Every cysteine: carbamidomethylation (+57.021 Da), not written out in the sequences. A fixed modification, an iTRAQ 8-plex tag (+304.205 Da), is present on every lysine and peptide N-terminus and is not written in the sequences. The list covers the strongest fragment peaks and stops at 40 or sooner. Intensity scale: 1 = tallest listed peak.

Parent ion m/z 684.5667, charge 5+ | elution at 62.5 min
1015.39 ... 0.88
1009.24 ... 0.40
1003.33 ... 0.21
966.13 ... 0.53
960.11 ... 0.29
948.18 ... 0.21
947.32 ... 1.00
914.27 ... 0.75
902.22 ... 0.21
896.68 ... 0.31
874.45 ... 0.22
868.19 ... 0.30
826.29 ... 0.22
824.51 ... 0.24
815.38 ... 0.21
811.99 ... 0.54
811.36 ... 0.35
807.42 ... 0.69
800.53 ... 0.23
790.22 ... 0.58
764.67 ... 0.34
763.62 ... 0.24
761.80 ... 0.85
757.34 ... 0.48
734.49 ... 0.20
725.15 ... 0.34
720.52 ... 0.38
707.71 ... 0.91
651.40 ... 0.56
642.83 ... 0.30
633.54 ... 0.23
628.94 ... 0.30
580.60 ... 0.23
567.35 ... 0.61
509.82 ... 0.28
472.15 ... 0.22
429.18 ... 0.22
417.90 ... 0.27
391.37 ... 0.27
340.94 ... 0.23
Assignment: M[Oxidation]DLTAKELTEEKETAFEFLSSA 90%
Modified residues: oxidation on M1
Calculated monoisotopic mass: 3417.7993 Da
Mass error: -0.6 ppm
Intensity explained: 30%
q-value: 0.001
Measured neutral mass: 3417.797 Da
Order taken from the database: M1-D2, A5-K6, E10-A15, F16-E17, F18-A22
Assignments:
340.94 b3 2+
391.37 b4 2+
567.35 b2
642.83 b6 2+
707.71 b7 2+
800.53 y7
824.51 a5
896.68 y13 2+
947.32 y14 2+
966.13 b17 3+
1003.33 y15 2+

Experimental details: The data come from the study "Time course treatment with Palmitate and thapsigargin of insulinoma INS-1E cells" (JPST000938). Species sampled: Rattus rattus. Proteins were subjected to digestion with trypsin. Note that the data were acquired on LTQ Orbitrap Velos with CID fragmentation. Fragment masses are of low resolution, good to about 0.5 m/z.